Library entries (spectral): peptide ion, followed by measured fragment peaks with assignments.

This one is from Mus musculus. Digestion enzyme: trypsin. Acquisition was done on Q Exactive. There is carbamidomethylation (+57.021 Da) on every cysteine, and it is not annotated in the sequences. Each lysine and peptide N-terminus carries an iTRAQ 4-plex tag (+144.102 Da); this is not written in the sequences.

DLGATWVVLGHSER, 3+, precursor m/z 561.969
110.071 164 imm. H
120.081 157
130.065 180
136.076 70
145.108 518 tag ion
145.114 75
158.092 66 y1-NH3
159.092 658 imm. W
167.093 44 internal GH-CO
171.149 35
175.119 443 y1
185.128 54
185.165 48
187.087 114
195.088 107 internal GH
199.108 52
225.098 36 internal HS
227.103 119
229.130 72
246.157 36
260.137 107 b1
264.183 192
264.630 118 y4++
274.152 39
282.121 37 internal GHS
291.215 467
292.178 389
293.140 92 y5++
304.161 40 y2
308.172 61 internal LGH
316.168 52
340.186 55
345.226 39 a2
348.237 31
349.682 78 y6++
360.170 93
373.220 60 b2
374.169 47 y3-NH3
379.246 34
380.709 30
385.702 60
387.237 37
391.194 155 y3
395.205 32 internal LGHS
404.299 219
405.262 49
409.208 60
415.758 44
427.218 40
430.242 176 b3
431.207 35
438.284 50
473.284 84 a4
491.332 309
501.280 430 b4
511.225 42 y4-NH3
518.273 79
528.253 166 y4
540.302 46
543.304 60
544.290 75
550.238 40
558.300 139
568.247 67 y5-NH3
574.333 48 a5
582.312 39
584.317 661 b5-H2O
585.274 804 y5
600.323 32
602.328 562 b5
604.416 286
638.400 54
641.338 51
659.348 80
671.351 32
681.331 58 y6-NH3
698.359 755 y6
700.387 59
715.390 43
715.448 37
716.390 49
726.407 109
733.459 125
737.470 33
742.403 70
744.380 32
758.419 80
760.413 162 a6
770.396 180 b6-H2O
780.403 32 y7-NH3
788.407 269 b6
797.427 648 y7
812.498 54
830.512 999
843.449 59
887.476 162 b7
896.496 189 y8
921.523 35
977.581 392
986.543 33 b8
Confidence: 0.99